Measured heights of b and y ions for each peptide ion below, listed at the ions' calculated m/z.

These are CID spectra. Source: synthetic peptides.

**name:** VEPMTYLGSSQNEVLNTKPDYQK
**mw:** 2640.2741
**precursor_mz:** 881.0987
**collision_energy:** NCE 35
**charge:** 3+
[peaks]
832.42  12 [y14 2+]
834.41  12 [b7]
904.44  71 [y16 2+]
960.99  47 [y17 2+]
1042.52  29 [y18 2+]
1093.04  35 [y19 2+]
1207.09  100 [y21 2+]

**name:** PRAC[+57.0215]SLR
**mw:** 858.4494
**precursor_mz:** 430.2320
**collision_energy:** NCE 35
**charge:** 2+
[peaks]
175.12  56 [y1]
243.12  8 [b4 2+]
254.16  29 [b2]
286.63  6 [b5 2+]
288.20  8 [y2]
303.66  2 [y5 2+]
325.20  6 [b3]
343.18  5 [b6 2+]
375.24  12 [y3]
381.71  25 [y6 2+]
485.23  14 [b4]
535.27  16 [y4]
572.26  28 [b5]
606.30  100 [y5]
685.35  83 [b6]

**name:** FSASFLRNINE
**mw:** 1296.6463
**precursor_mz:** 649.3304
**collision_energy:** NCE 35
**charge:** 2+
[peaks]
235.11  5 [b2]
262.10  41 [y2]
306.14  3 [b3]
375.19  12 [y3]
393.18  8 [b4]
405.22  2 [b7 2+]
453.25  3 [y7 2+]
462.24  3 [b8 2+]
489.23  12 [y4]
496.76  3 [y8 2+]
518.78  12 [b9 2+]
532.28  18 [y9 2+]
540.25  18 [b5]
575.80  72 [b10 2+]
645.33  3 [y5]
758.42  39 [y6]
809.43  23 [b7]
905.48  21 [y7]
923.47  12 [b8]
992.52  20 [y8]
1036.56  100 [b9]
1063.55  13 [y9]
1150.59  9 [y10]